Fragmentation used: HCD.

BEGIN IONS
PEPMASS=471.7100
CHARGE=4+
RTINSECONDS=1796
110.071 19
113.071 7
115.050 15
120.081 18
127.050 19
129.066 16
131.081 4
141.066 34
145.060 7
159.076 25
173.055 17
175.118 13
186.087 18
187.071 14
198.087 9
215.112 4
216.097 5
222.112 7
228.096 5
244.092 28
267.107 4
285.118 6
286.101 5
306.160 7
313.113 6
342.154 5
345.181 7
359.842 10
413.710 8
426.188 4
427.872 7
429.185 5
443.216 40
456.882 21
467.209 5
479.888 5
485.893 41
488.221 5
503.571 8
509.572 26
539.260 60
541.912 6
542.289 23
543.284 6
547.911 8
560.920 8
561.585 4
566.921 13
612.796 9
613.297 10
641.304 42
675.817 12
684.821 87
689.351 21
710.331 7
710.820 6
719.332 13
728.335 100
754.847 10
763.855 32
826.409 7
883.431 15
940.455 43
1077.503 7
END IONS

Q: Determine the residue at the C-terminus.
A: Arginine, i.e. R.

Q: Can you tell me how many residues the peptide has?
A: 19 amino acid residues.

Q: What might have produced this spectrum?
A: GGAGDASSGFHGGHFVHMR
Certainty: good

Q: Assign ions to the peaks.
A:
y_13^2	728.335
y_12^2	684.821
y_9^2	539.260
y_8	940.455
y_11^2	641.304
y_13^3	485.893
y_3	443.216
internal AS-18	141.066
y_14^2	763.855
internal AGD	244.092
y_14^3	509.572
internal AS	159.076
y_4	542.289
y_5	689.351
y_12^3	456.882
internal SG-18	127.050
Imm-H	110.071
b_3	186.087
Imm-F	120.081
internal GD	173.055
internal GA	129.066
y_7	883.431
b_2	115.050
internal DA	187.071
y_16^3	566.921
y_13-18^2	719.332
y_1	175.118
y_12-18^2	675.817
y_14-18^2	754.847
y_10^2+i	613.297
y_9^3	359.842
y_10^2	612.796
y_15^3	547.911
y_6^2	413.710
y_5^2	345.181
y_2	306.160
y_11^3	427.872
y_9	1077.503
y_3^2	222.112
y_6	826.409
internal SG	145.060
precursor-18^4	467.209
internal GFH	342.154
internal SGFH	429.185
internal AS-28	131.081
y_3-17	426.188

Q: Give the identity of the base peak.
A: m/z 728.335 = y_13^2; the last 13 residues (SSGFHGGHFVHMR), charge 2+.

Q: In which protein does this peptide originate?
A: Heterogeneous nuclear ribonucleoprotein H3 (HNRNPH3, P31942), residues 182 to 200.